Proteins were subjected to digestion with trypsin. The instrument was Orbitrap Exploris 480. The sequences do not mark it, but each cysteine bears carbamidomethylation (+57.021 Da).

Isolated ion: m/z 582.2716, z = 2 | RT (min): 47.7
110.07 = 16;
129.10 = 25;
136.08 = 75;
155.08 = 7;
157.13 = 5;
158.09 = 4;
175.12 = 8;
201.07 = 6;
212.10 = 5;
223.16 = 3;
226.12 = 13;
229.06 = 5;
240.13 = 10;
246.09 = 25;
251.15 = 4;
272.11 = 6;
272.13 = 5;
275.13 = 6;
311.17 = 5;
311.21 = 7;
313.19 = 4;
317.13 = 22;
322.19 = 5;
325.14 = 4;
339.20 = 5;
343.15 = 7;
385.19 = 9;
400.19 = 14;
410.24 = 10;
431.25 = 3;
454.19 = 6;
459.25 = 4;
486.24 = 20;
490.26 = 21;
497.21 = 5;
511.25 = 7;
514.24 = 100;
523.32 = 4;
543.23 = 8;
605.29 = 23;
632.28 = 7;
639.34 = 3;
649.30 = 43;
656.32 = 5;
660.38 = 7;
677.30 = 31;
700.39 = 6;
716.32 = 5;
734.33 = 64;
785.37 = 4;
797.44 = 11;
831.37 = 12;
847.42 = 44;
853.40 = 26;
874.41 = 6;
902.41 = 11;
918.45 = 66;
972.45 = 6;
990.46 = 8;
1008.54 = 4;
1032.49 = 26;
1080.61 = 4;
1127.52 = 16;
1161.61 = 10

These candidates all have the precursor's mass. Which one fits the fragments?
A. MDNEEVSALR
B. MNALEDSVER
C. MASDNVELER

B, that is, MNALEDSVER.

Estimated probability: 99%
Peak labels: 158.09 y1-NH3, 175.12 y1, 229.06 b2-NH3, 246.09 b2, 317.13 b3, 490.26 y4, 605.29 y5, 716.32 y6-H2O, 734.33 y6, 847.42 y7, 918.45 y8, 1032.49 y9